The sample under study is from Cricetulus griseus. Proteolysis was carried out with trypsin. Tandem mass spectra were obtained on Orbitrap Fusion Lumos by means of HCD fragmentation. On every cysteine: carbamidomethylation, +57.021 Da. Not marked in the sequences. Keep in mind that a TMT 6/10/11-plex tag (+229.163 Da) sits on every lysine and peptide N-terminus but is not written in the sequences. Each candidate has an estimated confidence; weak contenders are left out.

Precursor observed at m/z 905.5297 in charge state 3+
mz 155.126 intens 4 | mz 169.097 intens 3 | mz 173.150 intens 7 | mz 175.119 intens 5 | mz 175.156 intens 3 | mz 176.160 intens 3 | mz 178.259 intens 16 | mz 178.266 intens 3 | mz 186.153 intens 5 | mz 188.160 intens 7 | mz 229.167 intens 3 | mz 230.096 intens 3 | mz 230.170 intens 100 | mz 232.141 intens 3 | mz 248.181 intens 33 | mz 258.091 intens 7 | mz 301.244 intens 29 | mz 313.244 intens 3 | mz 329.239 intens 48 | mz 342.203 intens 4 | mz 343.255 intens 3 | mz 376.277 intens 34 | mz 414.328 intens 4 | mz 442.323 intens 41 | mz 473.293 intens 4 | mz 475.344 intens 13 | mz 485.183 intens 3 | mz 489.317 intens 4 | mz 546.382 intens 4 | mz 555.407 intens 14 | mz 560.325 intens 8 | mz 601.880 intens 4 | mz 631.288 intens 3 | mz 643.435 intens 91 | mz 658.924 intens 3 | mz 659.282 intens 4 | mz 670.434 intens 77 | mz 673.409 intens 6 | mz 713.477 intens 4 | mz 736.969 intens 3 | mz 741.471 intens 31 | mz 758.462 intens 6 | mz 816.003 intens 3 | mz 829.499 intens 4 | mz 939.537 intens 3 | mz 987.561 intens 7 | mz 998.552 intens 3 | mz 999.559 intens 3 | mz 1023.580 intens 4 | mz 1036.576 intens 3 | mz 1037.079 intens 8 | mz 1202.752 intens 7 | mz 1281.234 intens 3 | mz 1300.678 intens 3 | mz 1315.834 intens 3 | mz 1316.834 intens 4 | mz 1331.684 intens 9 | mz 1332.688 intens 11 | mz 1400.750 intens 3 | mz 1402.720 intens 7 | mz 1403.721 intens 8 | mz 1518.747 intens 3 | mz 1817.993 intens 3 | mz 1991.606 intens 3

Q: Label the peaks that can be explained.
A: y1 +K 376.277, y2 +V 475.344, y3 +A 546.382, y4 +P 643.435, y5 +D 758.462, y7 +SK 1202.752, y7^2 601.880, y8 +I 1315.834, y15^2 987.561, b1 +V 329.239, b2 +L 442.323, b3 +L 555.407, b4 +D 670.434, b5 +A 741.471, b7 +PC 998.552, b11 1300.678, b16^2 1036.576, a1 301.244, a2 414.328, a5 713.477, int(AP) 169.097, int(PC-28) 230.096, int(PC) 258.091, int(LLD) 342.203, int(KD) 473.293, int(SKD) 560.325, int(ISKD) 673.409, intact tag 230.170, b7 isotope 999.559, b16^2 isotope 1037.079, y8 isotope 1316.834

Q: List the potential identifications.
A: VLLDAPCSGTGVISKDPAVK
Reliability: almost certain, 99%

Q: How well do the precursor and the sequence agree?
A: The m/z should be 905.5292 in theory, so the error is +0.6 ppm.

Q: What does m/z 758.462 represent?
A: The identity of the m/z 758.462 peak is y5: the last 5 residues (DPAVK), charge 1+.